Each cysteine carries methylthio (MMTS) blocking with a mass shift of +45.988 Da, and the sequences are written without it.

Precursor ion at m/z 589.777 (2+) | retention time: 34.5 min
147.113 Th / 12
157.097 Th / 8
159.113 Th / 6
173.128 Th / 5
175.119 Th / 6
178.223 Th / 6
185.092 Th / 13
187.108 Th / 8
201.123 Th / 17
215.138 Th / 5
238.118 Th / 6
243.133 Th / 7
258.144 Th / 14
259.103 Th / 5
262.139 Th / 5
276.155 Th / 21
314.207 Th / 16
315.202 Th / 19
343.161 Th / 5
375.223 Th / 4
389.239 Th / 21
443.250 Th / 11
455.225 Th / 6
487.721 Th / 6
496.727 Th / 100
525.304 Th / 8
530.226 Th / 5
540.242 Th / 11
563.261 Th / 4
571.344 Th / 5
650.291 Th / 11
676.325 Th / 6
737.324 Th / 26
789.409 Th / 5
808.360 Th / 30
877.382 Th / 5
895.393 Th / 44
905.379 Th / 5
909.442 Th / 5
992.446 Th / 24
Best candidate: SGNMIQSANEK - 90%
Share of listed intensity explained: 12%; Cleavages seen: 5 of 10; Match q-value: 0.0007; Taxon: Mus musculus
Marked peaks: 147.113 y_1 | 276.155 y_2 | 676.325 y_6 | 789.409 y_7 | 259.103 b_3 | 258.144 y_2-H2O

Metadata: The analysed material came from Mus musculus. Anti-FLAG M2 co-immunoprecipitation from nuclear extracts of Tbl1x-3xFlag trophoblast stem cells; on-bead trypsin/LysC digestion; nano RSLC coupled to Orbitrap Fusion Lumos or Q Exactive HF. Conditions of this sample: strain: TSGFP trophoblast stem cell line; material: trophoblast stem cells; genotype: Tbl1x-3xFlag overexpression; treatment: PD0325901; dose: 3 µM; extract: anti-FLAG co-immunoprecipitation of nuclear extract, on-bead digest; method: Orbitrap Fusion Lumos. Digest: trypsin. How were the ions fragmented? By HCD.